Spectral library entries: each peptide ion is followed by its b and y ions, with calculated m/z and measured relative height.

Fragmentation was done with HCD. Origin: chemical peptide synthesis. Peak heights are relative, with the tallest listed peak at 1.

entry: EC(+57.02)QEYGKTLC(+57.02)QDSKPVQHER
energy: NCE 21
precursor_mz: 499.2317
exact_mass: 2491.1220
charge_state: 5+
mz: [221.114, 290.081, 327.514, 365.856, 383.204, 408.542, 441.220, 461.886, 490.767, 533.263, 548.281, 594.969, 612.310, 649.323, 692.337, 765.400]
intensity: [0.08, 0.21, 0.69, 0.07, 0.25, 0.09, 0.29, 0.49, 0.51, 0.64, 1.00, 0.72, 0.30, 0.35, 0.22, 0.09]
annotation: ["y3++", "b2", "y8+++", "y9+++", "y6++", "y10+++", "y3", "y11+++", "y8++", "y13+++", "y9++", "y15+++", "y10++", "y16+++", "y17+++", "y6"]

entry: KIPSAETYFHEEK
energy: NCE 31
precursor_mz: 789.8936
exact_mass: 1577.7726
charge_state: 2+
mz: [147.113, 242.186, 276.155, 405.198, 542.257, 577.262, 620.778, 669.304, 689.325, 716.841, 725.846, 852.389, 953.436, 1082.479, 1153.516, 1240.548, 1337.601]
intensity: [0.05, 0.13, 0.06, 0.06, 0.11, 0.06, 0.07, 1.00, 0.09, 0.02, 0.08, 0.06, 0.14, 0.07, 0.15, 0.16, 0.76]
annotation: ["y1", "b2", "y2", "y3", "y4", "y9++", "y10++", "y11++", "y5", "b12++", "y12++", "y6", "y7", "y8", "y9", "y10", "y11"]

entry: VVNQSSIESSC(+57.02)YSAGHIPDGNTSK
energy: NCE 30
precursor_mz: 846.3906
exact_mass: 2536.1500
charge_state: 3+
mz: [147.113, 199.144, 234.145, 313.187, 441.246, 506.257, 718.337, 797.352, 831.421, 840.868, 905.389, 961.931, 968.480, 1005.447, 1025.501, 1048.963, 1096.538, 1170.014, 1183.570]
intensity: [0.03, 0.23, 0.04, 0.15, 0.03, 0.21, 1.00, 0.10, 0.19, 0.19, 0.28, 0.09, 0.05, 0.17, 0.12, 0.21, 0.04, 0.04, 0.12]
annotation: ["y1", "b2", "y2", "b3", "b4", "y5", "y7", "y15++", "y8", "y16++", "y17++", "y18++", "y9", "y19++", "y10", "y20++", "y11", "y22++", "y12"]

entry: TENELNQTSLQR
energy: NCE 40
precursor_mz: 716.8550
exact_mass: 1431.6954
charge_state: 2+
mz: [175.119, 231.098, 303.178, 345.140, 416.262, 474.183, 503.294, 604.341, 732.400, 846.443, 959.527, 1088.569, 1202.612]
intensity: [0.61, 0.66, 0.21, 0.29, 0.17, 0.16, 0.37, 0.43, 0.36, 1.00, 0.58, 0.19, 0.27]
annotation: ["y1", "b2", "y2", "b3", "y3", "b4", "y4", "y5", "y6", "y7", "y8", "y9", "y10"]